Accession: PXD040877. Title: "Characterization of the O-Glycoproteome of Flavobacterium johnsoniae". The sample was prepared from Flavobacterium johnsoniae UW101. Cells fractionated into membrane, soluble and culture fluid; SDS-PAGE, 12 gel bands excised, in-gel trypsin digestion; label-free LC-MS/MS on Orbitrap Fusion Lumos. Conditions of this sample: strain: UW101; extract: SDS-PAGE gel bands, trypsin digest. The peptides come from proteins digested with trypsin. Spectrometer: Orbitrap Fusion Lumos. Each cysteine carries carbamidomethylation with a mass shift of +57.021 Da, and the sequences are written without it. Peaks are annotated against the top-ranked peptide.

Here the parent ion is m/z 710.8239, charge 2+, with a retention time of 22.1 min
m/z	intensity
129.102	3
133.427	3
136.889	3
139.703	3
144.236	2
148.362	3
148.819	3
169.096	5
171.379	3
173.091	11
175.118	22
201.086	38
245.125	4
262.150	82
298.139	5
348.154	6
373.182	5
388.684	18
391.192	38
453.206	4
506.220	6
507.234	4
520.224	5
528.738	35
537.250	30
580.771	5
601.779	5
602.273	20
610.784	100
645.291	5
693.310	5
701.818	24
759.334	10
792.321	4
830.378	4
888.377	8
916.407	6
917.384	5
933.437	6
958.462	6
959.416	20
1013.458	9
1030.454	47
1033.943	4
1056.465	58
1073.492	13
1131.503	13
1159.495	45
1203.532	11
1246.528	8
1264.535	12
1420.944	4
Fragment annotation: internal PA 169.096 | a2+ 173.091 | y1+ 175.118 | b2+ 201.086 | y2-NH3+ 245.125 | y2+ 262.150 | internal PAE 298.139 | b3+ 348.154 | y3-H2O+ 373.182 | y6++ 388.684 | y3+ 391.192 | y7++ 453.206 | y4+ 506.220 | y9-NH3++ 528.738 | y9++ 537.250 | y10-H2O++ 601.779 | y10-NH3++ 602.273 | y10++ 610.784 | b6+ 645.291 | p-H2O++ 701.818 | b7+ 759.334 | y7-NH3+ 888.377 | y8-NH3+ 959.416 | b9+ 1030.454 | y9-NH3+ 1056.465 | y9+ 1073.492 | a10+ 1131.503 | b10+ 1159.495 | y10-NH3+ 1203.532 | b11+ 1246.528
Peptide call: AEFPAENRDESR
Est. probability: 99%
Mods: none
Calculated monoisotopic mass: 1419.6379 Da
Cleavages seen: 9 of 11
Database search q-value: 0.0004
Source protein: S-adenosylmethionine:tRNA ribosyltransferase-isomerase (queA, A5FMM5)
Position in protein: 16-27
Protein's organism: Flavobacterium johnsoniae
Neutral mass: 1419.633 Da
Specificity: one end was not made by the enzyme